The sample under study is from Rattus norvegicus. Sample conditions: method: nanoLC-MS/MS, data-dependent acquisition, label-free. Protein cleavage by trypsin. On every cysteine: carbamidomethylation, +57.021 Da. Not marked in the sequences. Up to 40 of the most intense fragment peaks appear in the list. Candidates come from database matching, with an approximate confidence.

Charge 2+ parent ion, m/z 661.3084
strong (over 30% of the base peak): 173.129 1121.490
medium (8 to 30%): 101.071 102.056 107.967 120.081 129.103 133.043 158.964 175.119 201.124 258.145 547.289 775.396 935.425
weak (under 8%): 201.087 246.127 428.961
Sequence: TVGECLDATAQ(+0.98)R (prob. 0.95)
PTMs: deamidation on Q11 | Formula: C52H88N16O22S | Explained intensity: 76% | Backbone bonds with an ion: 6 of 11 | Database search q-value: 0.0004
Interpreted peaks:
y1 175.12
y5 547.29
y7 775.40
y8 935.43
y10 1121.49
b2 201.12
b3 258.15
a2 173.13
AQ(+0.98) internal 201.09
immonium E 102.06
immonium C(cam) 133.04